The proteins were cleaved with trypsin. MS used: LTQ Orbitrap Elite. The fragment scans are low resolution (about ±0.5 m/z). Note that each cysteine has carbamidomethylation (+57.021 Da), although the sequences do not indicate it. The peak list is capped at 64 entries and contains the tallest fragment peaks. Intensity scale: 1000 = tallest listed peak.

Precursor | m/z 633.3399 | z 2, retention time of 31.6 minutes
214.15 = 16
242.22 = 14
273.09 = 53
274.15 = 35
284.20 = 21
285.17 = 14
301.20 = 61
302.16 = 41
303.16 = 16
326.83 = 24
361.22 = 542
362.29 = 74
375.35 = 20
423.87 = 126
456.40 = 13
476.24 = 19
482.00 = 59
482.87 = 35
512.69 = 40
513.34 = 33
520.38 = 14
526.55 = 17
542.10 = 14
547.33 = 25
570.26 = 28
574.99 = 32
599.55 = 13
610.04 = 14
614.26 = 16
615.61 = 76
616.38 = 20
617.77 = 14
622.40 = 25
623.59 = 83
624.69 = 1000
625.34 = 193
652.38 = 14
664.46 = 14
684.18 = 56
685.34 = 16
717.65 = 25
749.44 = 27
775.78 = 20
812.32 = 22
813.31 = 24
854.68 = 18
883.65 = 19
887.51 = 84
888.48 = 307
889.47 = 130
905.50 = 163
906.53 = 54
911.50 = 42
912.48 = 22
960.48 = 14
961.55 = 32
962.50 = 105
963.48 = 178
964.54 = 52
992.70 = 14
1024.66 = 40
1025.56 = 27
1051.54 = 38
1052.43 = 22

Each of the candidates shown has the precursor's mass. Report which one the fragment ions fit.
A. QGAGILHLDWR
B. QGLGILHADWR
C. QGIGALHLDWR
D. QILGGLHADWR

D fits best. Totals of matched b and y ions: 3 for A, 5 for B, 3 for C and 11 for D.

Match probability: 99%
Annotated peaks: 361.22 y2+ | 476.24 y3+ | 547.33 y4+ | 911.50 y8+ | 1024.66 y9+ | 905.50 b9+ | 887.51 b9-H2O+ | 888.48 b9-NH3+ | 624.69 prec-H2O++ | 362.29 y2+ 13C | 889.47 b9-NH3+ 13C | 906.53 b9+ 13C | 912.48 y8+ 13C | 1025.56 y9+ 13C